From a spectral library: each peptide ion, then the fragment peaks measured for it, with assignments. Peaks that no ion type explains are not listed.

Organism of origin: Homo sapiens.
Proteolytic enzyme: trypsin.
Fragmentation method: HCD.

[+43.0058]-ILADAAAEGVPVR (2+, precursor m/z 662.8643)
112.087[83] [imm(R-NH3)]
129.102[999] [a1]
157.097[528] [b1]
169.133[87] [int(VP-CO)]
175.118[456] [y1]
197.128[77] [int(VP)]
258.107[105] [int(ADA)]
270.181[404] [b2]
300.155[205] [int(LAD)]
329.145[69] [int(ADAA)]
341.219[116] [b3]
354.214[248] [y3-NH3]
371.240[399] [y3]
456.245[103] [b4]
527.282[113] [b5]
527.329[188] [y5]
598.313[87] [b6]
656.371[129] [y6]
727.408[265] [y7]
798.445[222] [y8]
869.482[262] [y9]
984.509[298] [y10]
1055.547[268] [y11]
1168.640[71] [y12]
Assignment confidence: 0.99